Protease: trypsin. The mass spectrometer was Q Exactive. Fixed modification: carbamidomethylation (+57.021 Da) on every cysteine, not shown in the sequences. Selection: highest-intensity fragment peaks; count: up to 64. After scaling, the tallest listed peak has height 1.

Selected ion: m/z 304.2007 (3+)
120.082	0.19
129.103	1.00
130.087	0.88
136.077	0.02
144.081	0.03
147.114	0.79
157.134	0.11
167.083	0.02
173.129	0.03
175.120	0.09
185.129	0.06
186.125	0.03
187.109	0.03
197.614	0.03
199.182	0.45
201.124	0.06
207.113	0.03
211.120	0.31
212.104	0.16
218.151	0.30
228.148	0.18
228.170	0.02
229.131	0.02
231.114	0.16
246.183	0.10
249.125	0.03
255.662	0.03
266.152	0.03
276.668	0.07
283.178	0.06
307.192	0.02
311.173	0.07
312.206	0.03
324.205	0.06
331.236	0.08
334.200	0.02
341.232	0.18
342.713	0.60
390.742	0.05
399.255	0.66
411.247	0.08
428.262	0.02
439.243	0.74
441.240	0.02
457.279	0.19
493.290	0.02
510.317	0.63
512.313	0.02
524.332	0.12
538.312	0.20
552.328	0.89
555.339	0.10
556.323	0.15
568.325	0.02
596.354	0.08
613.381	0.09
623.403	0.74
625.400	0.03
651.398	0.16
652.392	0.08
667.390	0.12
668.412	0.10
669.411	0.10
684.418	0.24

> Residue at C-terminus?
K (lysine).

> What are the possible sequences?
LLARPNVK
Confidence: 0.99

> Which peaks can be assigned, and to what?
| m/z | ion |
|---|---|
| 147.114 | y1 |
| 246.183 | y2 |
| 457.279 | y4 |
| 613.381 | y5 |
| 307.192 | y5++ |
| 684.418 | y6 |
| 342.713 | y6++ |
| 399.255 | y7++ |
| 129.103 | y1-H2O |
| 130.087 | y1-NH3 |
| 228.170 | y2-H2O |
| 596.354 | y5-NH3 |
| 667.390 | y6-NH3 |
| 334.200 | y6-NH3++ |
| 390.742 | y7-NH3++ |
| 324.205 | b6-H2O++ |
| 199.182 | a2 |
| 311.173 | internal PNV |
| 341.232 | internal LAR |
| 439.243 | internal ARPN |

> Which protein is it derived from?
Thiamine thiazole synthase, chloroplastic (THI1, Q38814), residues 173 to 180.

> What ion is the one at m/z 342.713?
Assignment for m/z 342.713: y6++, i.e. the last 6 residues (ARPNVK), charge 2+.

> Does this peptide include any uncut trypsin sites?
The peptide contains none.

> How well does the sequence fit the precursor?
Calc. m/z 304.1993, error +4.7 ppm.